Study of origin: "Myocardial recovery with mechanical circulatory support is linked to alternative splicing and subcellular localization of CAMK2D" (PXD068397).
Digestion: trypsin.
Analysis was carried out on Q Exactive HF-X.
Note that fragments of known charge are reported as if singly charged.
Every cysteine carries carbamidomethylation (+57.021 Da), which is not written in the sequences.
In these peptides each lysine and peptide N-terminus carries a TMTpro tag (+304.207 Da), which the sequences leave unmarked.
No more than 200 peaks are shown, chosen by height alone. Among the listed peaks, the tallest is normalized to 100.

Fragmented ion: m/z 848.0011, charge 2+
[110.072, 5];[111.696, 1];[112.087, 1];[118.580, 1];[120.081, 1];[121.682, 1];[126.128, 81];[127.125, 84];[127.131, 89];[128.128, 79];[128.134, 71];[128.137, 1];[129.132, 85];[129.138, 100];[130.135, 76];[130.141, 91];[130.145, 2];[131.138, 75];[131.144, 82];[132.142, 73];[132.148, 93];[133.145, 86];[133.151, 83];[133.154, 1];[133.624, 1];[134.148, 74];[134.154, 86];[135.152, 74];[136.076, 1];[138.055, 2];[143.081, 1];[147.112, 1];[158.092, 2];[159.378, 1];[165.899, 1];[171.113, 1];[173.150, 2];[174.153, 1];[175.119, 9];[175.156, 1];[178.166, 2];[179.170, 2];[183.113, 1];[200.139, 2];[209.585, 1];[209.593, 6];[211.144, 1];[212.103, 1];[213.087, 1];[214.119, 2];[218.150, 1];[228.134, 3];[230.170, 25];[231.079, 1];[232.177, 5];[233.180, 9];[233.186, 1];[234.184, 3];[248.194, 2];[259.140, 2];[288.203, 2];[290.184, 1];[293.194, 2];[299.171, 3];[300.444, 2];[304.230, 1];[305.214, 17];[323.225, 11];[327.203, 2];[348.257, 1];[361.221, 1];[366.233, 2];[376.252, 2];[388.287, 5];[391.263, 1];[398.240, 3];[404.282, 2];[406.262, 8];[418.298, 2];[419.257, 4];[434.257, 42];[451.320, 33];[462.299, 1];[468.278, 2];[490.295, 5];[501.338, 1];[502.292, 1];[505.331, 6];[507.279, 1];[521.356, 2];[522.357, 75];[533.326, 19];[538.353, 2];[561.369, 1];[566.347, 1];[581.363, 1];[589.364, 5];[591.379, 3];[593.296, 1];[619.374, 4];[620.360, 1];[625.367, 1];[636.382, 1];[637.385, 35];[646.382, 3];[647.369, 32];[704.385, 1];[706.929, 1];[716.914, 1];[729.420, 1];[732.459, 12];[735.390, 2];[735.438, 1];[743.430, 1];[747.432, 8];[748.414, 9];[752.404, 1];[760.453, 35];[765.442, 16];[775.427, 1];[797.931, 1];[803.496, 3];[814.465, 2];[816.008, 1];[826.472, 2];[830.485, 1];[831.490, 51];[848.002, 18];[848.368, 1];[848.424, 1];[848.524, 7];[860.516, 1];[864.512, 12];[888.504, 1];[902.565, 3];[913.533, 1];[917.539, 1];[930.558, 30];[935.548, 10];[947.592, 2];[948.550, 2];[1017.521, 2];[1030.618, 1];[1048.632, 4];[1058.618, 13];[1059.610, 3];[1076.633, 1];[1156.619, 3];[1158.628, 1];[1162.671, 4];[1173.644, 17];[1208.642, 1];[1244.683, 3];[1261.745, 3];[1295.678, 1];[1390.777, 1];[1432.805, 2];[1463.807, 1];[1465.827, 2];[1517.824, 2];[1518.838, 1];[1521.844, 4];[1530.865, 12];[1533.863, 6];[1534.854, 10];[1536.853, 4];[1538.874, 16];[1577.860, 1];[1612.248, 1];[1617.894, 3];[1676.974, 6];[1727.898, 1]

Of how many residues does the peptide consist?
10 residues long.

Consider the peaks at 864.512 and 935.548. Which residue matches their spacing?
Subtraction gives 71.036, which matches the residue mass of alanine (A) (71.037).

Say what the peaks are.
129.138: tag reporter
132.148: tag reporter
130.141: tag reporter
127.131: tag reporter
133.145: tag reporter
134.154: tag reporter
129.132: tag reporter
127.125: tag reporter
133.151: tag reporter
131.144: tag reporter
126.128: tag reporter
128.128: tag reporter
130.135: tag reporter
522.357: y2
131.138: tag reporter
135.152: tag reporter
134.148: tag reporter
132.142: tag reporter
128.134: tag reporter
831.490: b5
434.257: b1
637.385: y3
760.453: b4
451.320: y1
647.369: b3
930.558: b6
533.326: b2
848.002: p²⁺
1173.644: b8
305.214: tag ion
765.442: y4
1058.618: b7
864.512: y5
732.459: a4
935.548: y6
748.414: y4-NH3
406.262: a1
747.432: y4-H2O
505.331: a2
1162.671: y8
1048.632: y7
619.374: a3
1244.683: b9
902.565: a6
299.171: internal NLA
803.496: a5
228.134: internal NL
398.240: internal VNLA
1261.745: y9
1156.619: b8-NH3
468.278: y6²⁺
814.465: b5-NH3
214.119: internal VN
130.145: tag reporter
200.139: internal NL-CO
327.203: internal VNL
620.360: y3-NH3
128.137: tag reporter
913.533: b6-NH3
171.113: internal AV
133.154: tag reporter
743.430: b4-NH3
1030.618: a7

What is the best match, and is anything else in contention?
EVNLAVQN[Deamidated]AK [0.99]